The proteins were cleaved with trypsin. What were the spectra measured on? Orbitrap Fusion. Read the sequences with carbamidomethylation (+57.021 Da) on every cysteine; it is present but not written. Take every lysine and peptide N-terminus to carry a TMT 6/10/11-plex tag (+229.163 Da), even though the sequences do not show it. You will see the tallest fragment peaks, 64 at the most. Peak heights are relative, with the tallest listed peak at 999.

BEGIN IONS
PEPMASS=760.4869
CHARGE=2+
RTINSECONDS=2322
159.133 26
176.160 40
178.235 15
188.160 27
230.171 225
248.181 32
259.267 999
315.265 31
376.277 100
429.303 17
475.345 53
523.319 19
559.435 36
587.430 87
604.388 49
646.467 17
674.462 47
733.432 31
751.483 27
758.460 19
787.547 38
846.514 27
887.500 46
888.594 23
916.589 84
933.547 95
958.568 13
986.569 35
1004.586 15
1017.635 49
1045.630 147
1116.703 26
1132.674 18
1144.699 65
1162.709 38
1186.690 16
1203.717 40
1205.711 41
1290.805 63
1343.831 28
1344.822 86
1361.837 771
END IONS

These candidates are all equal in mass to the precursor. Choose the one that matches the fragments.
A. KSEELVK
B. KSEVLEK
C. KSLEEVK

C, i.e. KSLEEVK.

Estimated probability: 0.99
Annotated peaks:
* 230.171 = cleaved tag
* 1045.630 = b5
* 376.277 = y1
* 933.547 = y6
* 587.430 = b1
* 916.589 = b4
* 1144.699 = b6
* 475.345 = y2
* 1017.635 = a5
* 604.388 = y3
* 674.462 = b2
* 787.547 = b3
* 559.435 = a1
* 733.432 = y4
* 846.514 = y5
* 751.483 = precursor-H2O++
* 1116.703 = a6
* 888.594 = a4
* 523.319 = b5++
* 646.467 = a2